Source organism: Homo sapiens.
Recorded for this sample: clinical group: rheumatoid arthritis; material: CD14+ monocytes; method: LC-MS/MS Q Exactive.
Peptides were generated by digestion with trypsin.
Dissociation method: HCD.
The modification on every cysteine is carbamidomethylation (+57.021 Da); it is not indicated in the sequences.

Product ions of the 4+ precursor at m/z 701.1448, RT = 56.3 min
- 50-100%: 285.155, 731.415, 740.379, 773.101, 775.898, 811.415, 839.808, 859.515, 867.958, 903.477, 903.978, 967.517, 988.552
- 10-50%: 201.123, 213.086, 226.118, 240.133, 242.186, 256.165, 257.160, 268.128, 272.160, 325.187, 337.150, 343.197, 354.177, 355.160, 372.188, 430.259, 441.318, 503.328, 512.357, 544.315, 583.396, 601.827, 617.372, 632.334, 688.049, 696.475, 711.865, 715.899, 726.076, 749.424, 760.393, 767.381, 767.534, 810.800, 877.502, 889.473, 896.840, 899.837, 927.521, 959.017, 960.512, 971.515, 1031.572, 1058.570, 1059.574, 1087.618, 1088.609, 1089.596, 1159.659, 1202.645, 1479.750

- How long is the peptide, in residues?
  It has 27 residues.

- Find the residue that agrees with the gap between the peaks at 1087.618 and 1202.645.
  The spacing comes out at 115.027. That corresponds to aspartate (D), residue mass 115.027.

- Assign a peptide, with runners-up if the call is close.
  NGLSLAALKKALAAGGYDVEKNNSRIK
Reliability: 0.99

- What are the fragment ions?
  201.123 -> internal LS, 242.186 -> y2-18, 256.165 -> internal LAA, 257.160 -> a3, 268.128 -> b3-17, 272.160 -> internal SLA, 285.155 -> b3, 343.197 -> internal SLAA, 354.177 -> b4-18, 355.160 -> b4-17, 372.188 -> b4, 430.259 -> y7^2, 441.318 -> internal ALKK, 503.328 -> y4, 544.315 -> y9^2, 601.827 -> y10^2, 617.372 -> y5, 688.049 -> y19^3, 711.865 -> y12^2, 731.415 -> y6, 740.379 -> y13^2, 749.424 -> y21^3, 767.381 -> y14-17^2, 773.101 -> y22^3, 775.898 -> y14^2, 810.800 -> y23^3, 811.415 -> y15^2, 839.808 -> y24^3, 859.515 -> y7, 867.958 -> y16^2, 877.502 -> y25^3, 903.477 -> y17^2, 903.978 -> y17^2 iso1, 959.017 -> y18-17^2, 967.517 -> y18^2, 971.515 -> y8-17, 988.552 -> y8, 1031.572 -> y19^2, 1087.618 -> y9, 1202.645 -> y10, 1479.750 -> y13

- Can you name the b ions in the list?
  b3 and b4.

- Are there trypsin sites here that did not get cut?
  Number missed: 4, directly after K9, K10, K21 and R25.

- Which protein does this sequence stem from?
  Histone H1.5 (H1-5, P16401), residues 58 to 84.

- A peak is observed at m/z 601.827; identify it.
  That's y10^2 at m/z 601.827, in other words the last 10 residues (DVEKNNSRIK), charge 2+.